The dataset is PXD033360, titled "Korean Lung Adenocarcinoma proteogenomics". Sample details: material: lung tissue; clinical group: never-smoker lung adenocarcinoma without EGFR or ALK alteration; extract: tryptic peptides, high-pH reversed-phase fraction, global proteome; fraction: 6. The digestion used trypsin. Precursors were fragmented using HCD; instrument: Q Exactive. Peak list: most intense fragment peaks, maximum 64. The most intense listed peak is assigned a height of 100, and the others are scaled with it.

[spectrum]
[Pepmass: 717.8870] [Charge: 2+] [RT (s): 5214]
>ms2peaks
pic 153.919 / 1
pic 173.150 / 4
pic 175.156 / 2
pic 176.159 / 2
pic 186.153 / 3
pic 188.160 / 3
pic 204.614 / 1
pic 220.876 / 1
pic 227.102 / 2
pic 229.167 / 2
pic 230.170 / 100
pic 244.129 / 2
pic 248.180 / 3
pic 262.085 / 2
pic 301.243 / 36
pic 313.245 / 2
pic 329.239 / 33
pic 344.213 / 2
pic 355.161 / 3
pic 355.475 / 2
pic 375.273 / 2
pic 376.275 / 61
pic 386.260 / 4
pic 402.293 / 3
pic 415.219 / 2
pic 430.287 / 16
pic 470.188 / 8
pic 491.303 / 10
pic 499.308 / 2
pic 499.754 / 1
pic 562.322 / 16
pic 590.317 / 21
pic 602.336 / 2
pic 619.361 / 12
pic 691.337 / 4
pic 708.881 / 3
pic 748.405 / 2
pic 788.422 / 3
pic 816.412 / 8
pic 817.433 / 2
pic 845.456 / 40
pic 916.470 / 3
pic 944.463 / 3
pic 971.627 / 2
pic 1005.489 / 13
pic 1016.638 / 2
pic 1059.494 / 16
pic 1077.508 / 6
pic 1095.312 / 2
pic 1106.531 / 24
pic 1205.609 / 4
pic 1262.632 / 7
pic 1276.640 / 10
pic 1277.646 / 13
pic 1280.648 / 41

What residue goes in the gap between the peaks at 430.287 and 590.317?
That is a gap of 160.030, so it matches cysteine (C) with carbamidomethylation (residue mass 160.031).

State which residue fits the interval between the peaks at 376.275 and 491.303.
The spacing of 115.028 matches aspartate (D), whose residue mass is 115.027.

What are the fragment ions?
376.275 -> y1+ +K[+229.1629], 491.303 -> y2+ +D, 619.361 -> y3+ +Q, 748.405 -> y4+ +E, 845.456 -> y5+ +P, 1005.489 -> y6+ +C[+57.0215], 1106.531 -> y7+ +T, 329.239 -> b1+ +[+229.1629]-V, 430.287 -> b2+ +T, 590.317 -> b3+ +C[+57.0215], 816.412 -> b5+ +PE, 944.463 -> b6+ +Q, 1059.494 -> b7+ +D, 602.336 -> y3-NH3+, 301.243 -> a1+, 402.293 -> a2+, 562.322 -> a3+, 788.422 -> a5+, 916.470 -> a6+, 708.881 -> prec-H2O++, 227.102 -> int(PE), 262.085 -> int(TC[+57.0215]), 355.161 -> int(PEQ), 470.188 -> int(PEQD), 230.170 -> tag ion

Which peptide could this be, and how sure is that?
1. [+229.1629]-VTC[+57.0215]PEQDK[+229.1629]	near certain

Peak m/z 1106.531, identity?
The peak at m/z 1106.531 is y7+: the last 7 residues (TCPEQDK), charge 1+.

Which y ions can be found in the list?
y1, y2, y3, y4, y5, y6 and y7.